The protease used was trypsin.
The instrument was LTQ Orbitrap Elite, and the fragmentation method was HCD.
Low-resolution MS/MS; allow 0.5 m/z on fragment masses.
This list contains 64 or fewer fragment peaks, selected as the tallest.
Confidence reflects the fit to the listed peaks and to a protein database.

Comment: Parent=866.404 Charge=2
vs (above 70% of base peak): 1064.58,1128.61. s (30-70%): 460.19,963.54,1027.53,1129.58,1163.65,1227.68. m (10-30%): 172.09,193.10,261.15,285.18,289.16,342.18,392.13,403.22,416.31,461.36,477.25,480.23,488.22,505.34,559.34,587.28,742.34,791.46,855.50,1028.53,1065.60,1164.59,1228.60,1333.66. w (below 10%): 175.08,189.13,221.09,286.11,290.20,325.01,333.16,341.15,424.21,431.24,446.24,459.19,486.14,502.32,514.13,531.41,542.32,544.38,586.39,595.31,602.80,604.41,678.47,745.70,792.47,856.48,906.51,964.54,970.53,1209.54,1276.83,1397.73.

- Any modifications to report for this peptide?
  Yes; oxidation on M13.

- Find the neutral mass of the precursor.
  1730.793 Da, found by subtracting 1.00728 from the m/z and multiplying the difference by 2.

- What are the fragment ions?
  y1 +R = 175.08; y3 +SA = 333.16; y4 +M(+15.99) = 480.23; y5 +D = 595.31; y6 +F = 742.34; y7 +I = 855.50; y8 +D = 970.53; y9 +G = 1027.53; y10 +T = 1128.61; y11 +V = 1227.68; y13 +GL = 1397.73; b2 +GY = 221.09; b4 +NG = 392.13; b5 +L = 505.34; b6 +V = 604.41; y11-H2O = 1209.54; b5-NH3 = 488.22; b6-H2O = 586.39; b6-NH3 = 587.28; a2 = 193.10; y7+i = 856.48; y9+i = 1028.53; y10+i = 1129.58; y11+i = 1228.60

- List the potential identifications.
  GYNGLVTGDIFDM(+15.99)SAR
ID confidence: secure, 99%

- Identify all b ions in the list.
  b2, b4, b5 and b6.